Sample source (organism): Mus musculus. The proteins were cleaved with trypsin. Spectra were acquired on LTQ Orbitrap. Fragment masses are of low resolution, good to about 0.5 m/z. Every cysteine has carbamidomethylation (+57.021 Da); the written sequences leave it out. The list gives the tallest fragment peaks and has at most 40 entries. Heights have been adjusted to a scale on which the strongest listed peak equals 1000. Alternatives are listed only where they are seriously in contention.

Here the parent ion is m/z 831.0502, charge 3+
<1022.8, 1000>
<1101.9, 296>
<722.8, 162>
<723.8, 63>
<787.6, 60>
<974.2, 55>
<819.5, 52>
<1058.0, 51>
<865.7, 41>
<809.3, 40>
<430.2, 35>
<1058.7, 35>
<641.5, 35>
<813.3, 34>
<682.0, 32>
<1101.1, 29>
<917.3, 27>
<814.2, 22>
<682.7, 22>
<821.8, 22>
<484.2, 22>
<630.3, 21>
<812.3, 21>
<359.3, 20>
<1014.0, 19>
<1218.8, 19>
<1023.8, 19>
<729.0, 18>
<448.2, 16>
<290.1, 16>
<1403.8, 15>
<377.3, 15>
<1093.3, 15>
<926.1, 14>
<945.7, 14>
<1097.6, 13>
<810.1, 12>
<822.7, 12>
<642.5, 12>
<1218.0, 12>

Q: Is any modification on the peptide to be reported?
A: Yes, report a heavy SILAC label on R12 and a heavy SILAC label on K21.

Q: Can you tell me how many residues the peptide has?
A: It contains 21 residues.

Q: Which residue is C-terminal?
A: Lysine, written K.

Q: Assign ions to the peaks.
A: y17²⁺ 1022.8 | y19²⁺ 1101.9 | y12²⁺ 787.6 | b8 819.5 | y18²⁺ 1058.0 | y14²⁺ 865.7 | y5 641.5 | y10²⁺ 630.3 | b14²⁺ 812.3 | b3-H2O 359.3 | b4 448.2 | b2 290.1 | y5 13C 642.5

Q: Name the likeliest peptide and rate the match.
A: CESAPGCGVWQR(+6.02)PMIDNPNYK(+6.02) - almost certain, 99%